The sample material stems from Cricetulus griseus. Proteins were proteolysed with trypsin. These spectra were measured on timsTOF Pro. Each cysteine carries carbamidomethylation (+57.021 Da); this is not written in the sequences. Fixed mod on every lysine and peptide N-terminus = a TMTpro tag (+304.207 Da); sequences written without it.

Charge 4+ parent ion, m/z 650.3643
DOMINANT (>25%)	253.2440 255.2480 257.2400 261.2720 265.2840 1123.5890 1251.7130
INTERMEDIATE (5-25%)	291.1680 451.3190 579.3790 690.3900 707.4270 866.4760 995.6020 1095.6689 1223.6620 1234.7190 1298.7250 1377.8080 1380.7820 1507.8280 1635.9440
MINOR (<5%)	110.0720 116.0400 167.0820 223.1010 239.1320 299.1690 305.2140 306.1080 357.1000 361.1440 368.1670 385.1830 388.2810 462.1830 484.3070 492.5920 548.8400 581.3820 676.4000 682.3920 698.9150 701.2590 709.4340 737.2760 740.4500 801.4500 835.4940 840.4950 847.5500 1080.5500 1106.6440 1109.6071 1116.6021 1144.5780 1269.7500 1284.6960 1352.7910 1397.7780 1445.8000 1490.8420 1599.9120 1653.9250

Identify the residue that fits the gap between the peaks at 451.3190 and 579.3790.
The peaks are 128.0600 apart, matching glutamine (Q) with residue mass 128.0586.

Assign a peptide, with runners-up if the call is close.
1. EKEQQQQQQQQQK | 99%

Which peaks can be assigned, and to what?
tag ion (305.2140), y(1) (451.3190), y(2) (579.3790), b(6) 2+ (690.3900), y(3) (707.4270), y(4) (835.4940), b(3) (995.6020), b(4)-NH3 (1106.6440), b(5) (1251.7130), b(7) (1507.8280)

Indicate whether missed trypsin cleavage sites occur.
1, namely after K2.

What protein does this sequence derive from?
ATP-binding cassette sub-family F member 1 (Abcf1, A0A9J7J6T0), residues 61 to 73.

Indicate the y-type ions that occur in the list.
y1, y2, y3 and y4.

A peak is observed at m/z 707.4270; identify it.
The peak at m/z 707.4270 comes from y(3), that is, the last 3 residues (QQK), charge 1+.